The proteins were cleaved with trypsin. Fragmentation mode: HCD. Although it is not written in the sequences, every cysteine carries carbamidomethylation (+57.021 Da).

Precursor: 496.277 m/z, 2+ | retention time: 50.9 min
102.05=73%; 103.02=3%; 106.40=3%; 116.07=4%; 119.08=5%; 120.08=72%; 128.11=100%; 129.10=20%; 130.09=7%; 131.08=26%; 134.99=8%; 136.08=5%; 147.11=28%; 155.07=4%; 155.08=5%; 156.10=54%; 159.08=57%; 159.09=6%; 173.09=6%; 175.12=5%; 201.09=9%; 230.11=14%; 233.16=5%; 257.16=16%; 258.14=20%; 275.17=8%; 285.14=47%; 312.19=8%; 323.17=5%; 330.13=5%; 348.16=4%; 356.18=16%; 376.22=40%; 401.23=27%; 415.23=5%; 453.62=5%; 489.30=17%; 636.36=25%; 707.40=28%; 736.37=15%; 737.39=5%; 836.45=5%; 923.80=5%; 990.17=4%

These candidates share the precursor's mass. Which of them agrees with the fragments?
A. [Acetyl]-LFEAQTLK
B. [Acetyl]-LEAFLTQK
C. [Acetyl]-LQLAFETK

[Acetyl]-LEAFLTQK (B). Ion types: b and y; matched: 4 for A, 10 for B and 3 for C.

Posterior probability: 99%
Explained peaks: 147.11 [y1]; 275.17 [y2]; 376.22 [y3]; 489.30 [y4]; 636.36 [y5]; 707.40 [y6]; 836.45 [y7]; 156.10 [b1]; 285.14 [b2]; 356.18 [b3]; 129.10 [y1-H2O]; 130.09 [y1-NH3]; 257.16 [y2-H2O]; 258.14 [y2-NH3]; 128.11 [a1]; 173.09 [internal-EA-CO]; 201.09 [internal-EA]; 230.11 [internal-TQ]; 348.16 [internal-EAF]; 102.05 [Imm-E]; 120.08 [Imm-F]